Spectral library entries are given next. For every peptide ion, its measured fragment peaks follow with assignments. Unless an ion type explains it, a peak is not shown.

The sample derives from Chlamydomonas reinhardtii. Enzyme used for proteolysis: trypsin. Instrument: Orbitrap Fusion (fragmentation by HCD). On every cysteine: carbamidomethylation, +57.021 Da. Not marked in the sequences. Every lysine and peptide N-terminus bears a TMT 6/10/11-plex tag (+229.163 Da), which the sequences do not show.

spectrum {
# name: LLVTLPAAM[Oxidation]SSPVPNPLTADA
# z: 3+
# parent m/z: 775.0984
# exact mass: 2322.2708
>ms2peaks
145.10 / 3 TA-CO internal
169.10 / 7 PA internal
169.13 / 7 PV-CO internal
173.09 / 4 TA internal
183.15 / 6 LP-CO internal
184.11 / 5 PN-CO internal
187.07 / 5 y2-H2O
197.13 / 3 PV internal
205.08 / 8 y2
211.14 / 5 LP internal
212.10 / 26 PN internal
219.08 / 3 AM[Oxidation] internal
240.13 / 11 PAA internal
288.12 / 3 TAD internal
294.18 / 11 PVP internal
309.16 / 6 PNP internal
312.19 / 7 TLP internal
343.25 / 4 b1
377.17 / 4 y4
387.17 / 10 PAAM[Oxidation] internal
408.22 / 5 PVPN internal
422.24 / 8 PNPL internal
456.34 / 6 b2
498.26 / 10 PLTAD internal
523.29 / 4 PNPLT internal
555.41 / 14 b3
569.29 / 4 y6-H2O
587.30 / 12 y6
638.45 / 15 b4-H2O
656.46 / 35 b4
741.54 / 6 a5
751.53 / 24 b5-H2O
769.54 / 100 b5
780.39 / 3 y8-H2O
798.40 / 10 y8
937.63 / 24 b7
994.52 / 3 y10
1008.67 / 23 b8
1155.71 / 6 b9
1311.77 / 3 b11-H2O
1329.77 / 8 b11
}
Assignment confidence: high

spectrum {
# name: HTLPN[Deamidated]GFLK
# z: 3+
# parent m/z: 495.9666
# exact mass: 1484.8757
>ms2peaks
120.08 / 17 F immonium
213.09 / 16 PN[Deamidated] internal
225.64 / 5 b2-H2O(2+)
230.17 / 17 tag ion
234.64 / 8 b2(2+)
270.11 / 13 PN[Deamidated]G internal
282.18 / 2 b3-H2O(2+)
291.18 / 4 b3(2+)
320.13 / 3 N[Deamidated]GF internal
339.23 / 5 a1
367.23 / 28 b1
376.28 / 75 y1
417.18 / 6 PN[Deamidated]GF internal
425.74 / 3 b6(2+)
440.28 / 7 a2
450.27 / 25 b2-H2O
453.27 / 100 y6(2+)
468.28 / 83 b2
489.36 / 70 y2
530.26 / 3 PN[Deamidated]GFL internal
553.37 / 21 a3
563.35 / 28 b3-H2O
581.36 / 91 b3
636.43 / 23 y3
693.45 / 49 y4
791.46 / 6 y5-NH3
793.44 / 4 b5
808.48 / 87 y5
822.47 / 3 a6
850.46 / 13 b6
905.53 / 21 y6
969.54 / 2 a7
997.54 / 4 b7
}
Assignment confidence: high